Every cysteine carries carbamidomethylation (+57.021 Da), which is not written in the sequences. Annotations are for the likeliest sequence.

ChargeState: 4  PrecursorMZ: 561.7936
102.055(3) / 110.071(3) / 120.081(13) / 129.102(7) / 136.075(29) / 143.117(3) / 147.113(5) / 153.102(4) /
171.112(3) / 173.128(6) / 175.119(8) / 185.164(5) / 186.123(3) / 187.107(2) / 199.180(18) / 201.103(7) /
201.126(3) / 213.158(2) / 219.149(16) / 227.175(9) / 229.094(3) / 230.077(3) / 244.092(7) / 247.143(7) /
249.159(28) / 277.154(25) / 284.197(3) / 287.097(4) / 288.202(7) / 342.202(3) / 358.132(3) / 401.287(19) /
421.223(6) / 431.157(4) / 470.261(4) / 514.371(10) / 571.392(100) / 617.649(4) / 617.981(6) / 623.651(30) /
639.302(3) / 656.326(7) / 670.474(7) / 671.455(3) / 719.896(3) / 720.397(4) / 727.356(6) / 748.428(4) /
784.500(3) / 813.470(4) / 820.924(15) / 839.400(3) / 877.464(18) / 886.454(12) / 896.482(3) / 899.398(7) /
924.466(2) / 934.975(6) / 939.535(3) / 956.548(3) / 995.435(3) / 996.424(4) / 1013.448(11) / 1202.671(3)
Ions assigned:
147.113 y1 +K
1202.671 y10
719.896 y12^2 +VH
820.924 y14^2 +SD
886.454 y15^2 +M
934.975 y16^2 +P
623.651 y16^3
277.154 b2 +YL
129.102 y1-18
249.159 a2
431.157 internal PMSD
102.055 Imm-E
110.071 Imm-H
136.075 Imm-Y
720.397 y12^2 isotope
Plausible peptides:
#1 YLVPMSDVHTDEIKNLLEK, highly likely, 90%
PTMs: none
Chemical formula: C100H162N24O32S
Monoisotopic mass: 2243.1508 Da
Precursor mass error: -2.4 ppm
Intensity explained: 31%
Bonds covered: 7 of 18
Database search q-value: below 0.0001
Residues whose order the peaks leave open: Y1-L2, S6-D7, V8-H9, T10-E18
Apparently also in the isolation window: LLDQGEAGDNVGLLLR [z=3] - y1 175.119, b2 227.175, y2 288.202, b3 342.202, y3 401.287, b4 470.261, y4 514.371, y5 571.392, b6 656.326, b7 727.356, y7 784.500, y9 956.548, b10 1013.448

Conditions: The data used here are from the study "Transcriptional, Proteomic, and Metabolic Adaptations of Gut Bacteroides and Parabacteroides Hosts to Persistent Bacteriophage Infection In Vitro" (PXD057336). The sample was digested using trypsin. Fragmentation: HCD; instrument: Orbitrap Exploris 480.